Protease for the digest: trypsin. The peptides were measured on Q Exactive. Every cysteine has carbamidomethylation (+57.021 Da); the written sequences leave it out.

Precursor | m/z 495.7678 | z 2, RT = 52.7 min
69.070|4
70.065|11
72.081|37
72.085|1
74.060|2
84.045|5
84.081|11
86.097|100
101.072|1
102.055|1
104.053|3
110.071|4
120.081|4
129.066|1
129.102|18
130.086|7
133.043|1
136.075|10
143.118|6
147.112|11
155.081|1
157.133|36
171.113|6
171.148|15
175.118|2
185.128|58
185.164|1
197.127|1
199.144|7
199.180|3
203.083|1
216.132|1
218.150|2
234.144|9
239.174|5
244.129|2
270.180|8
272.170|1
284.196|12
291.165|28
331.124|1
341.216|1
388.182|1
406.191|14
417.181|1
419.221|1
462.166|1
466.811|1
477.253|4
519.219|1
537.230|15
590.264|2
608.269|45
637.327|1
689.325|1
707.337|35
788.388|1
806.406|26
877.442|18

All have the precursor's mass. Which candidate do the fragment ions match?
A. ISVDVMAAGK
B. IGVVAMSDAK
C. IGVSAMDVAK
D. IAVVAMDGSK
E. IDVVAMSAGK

Option D. The number of matched b and y ions is 3 for A, 5 for B, 5 for C, 11 for D and 2 for E.

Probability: 99%
Annotation:
Imm-V: 72.081
Imm-K-NH3: 84.081
Imm-L/I: 86.097
Imm-M: 104.053
y1-H2O: 129.102
y1-NH3: 130.086
AV-CO internal: 143.118
y1: 147.112
a2: 157.133
AV internal: 171.113
VV-CO internal: 171.148
b2: 185.128
VV internal: 199.144
AM internal: 203.083
y2-H2O: 216.132
y2: 234.144
AVV internal: 270.180
b3: 284.196
y3: 291.165
AVVA internal: 341.216
y4-H2O: 388.182
y4: 406.191
VAMD internal: 417.181
y5-H2O: 519.219
y5: 537.230
y6-H2O: 590.264
y6: 608.269
y7-H2O: 689.325
y7: 707.337
y8-H2O: 788.388
y8: 806.406
y9: 877.442